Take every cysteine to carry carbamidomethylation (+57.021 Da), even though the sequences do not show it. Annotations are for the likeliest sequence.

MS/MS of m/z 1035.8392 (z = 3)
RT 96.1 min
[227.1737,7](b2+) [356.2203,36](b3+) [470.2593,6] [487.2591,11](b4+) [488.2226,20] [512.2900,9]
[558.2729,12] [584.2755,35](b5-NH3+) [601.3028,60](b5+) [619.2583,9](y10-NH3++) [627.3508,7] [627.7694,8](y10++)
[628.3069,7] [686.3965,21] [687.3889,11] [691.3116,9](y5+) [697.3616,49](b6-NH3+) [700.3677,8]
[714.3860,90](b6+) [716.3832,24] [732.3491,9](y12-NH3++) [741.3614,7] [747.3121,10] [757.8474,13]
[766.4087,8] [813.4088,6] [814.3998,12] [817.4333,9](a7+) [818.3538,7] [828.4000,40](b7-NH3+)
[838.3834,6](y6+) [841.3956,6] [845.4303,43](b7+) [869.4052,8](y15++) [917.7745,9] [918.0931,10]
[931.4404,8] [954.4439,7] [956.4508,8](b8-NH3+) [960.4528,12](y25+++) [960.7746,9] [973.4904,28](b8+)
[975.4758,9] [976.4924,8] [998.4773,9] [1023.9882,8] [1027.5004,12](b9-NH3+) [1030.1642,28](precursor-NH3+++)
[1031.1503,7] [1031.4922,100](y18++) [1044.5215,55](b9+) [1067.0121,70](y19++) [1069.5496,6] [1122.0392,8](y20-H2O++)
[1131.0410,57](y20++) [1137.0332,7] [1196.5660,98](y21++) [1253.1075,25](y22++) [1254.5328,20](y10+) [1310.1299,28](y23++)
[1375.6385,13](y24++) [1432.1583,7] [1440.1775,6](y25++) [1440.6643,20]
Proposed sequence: LLEMNLMQAPQVADAILGNNMFTHYDR [0.90]
Chemical formula: C135H213N37O41S3 | Theoretical neutral mass: 3104.4882 Da | Mass error: +2.4 ppm | Share of listed intensity explained: 76% | Bond coverage: 12 of 26 | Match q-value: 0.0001 | Measured neutral mass: 3104.496 Da | Order taken from the database: P10-V12, A13-L17, G18-M21, T23-R27

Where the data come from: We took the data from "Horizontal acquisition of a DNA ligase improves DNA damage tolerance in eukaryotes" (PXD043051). Sample from Adineta vaga. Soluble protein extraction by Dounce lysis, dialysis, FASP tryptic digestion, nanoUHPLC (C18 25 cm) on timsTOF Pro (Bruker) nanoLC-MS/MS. Sample details: material: whole animal soluble protein extract. Peptides were generated by digestion with trypsin. The instrument was timsTOF Pro.